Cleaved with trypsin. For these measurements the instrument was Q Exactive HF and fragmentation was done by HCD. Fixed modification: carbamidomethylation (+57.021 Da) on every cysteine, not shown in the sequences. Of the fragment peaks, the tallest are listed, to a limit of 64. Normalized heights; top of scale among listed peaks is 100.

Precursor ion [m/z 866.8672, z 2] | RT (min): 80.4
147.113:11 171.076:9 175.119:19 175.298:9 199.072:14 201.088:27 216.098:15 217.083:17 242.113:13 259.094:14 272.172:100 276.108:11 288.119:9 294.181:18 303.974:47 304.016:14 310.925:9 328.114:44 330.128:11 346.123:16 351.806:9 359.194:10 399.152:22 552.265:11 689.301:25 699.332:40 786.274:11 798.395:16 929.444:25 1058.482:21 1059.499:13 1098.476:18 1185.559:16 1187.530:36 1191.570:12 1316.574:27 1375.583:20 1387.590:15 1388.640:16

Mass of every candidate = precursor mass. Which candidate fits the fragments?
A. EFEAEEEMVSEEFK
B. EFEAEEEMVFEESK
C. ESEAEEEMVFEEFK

Select C (ESEAEEEMVFEEFK). Matched fragment ions of the b and y series: 3 for A, 1 for B and 12 for C.

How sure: very high
Fragment assignments: y1 at 147.11, b2-H2O at 199.07, int. EA at 201.09, b2 at 217.08, int. EE at 259.09, int. SEA at 288.12, y2 at 294.18, b3-H2O at 328.11, int. EAE at 330.13, b3 at 346.12, b4-H2O at 399.15, y4 at 552.27, y5 at 699.33, b7-H2O at 786.27, y6 at 798.40, y7 at 929.44, y8 at 1058.48, y9 at 1187.53, y10 at 1316.57, y11 at 1387.59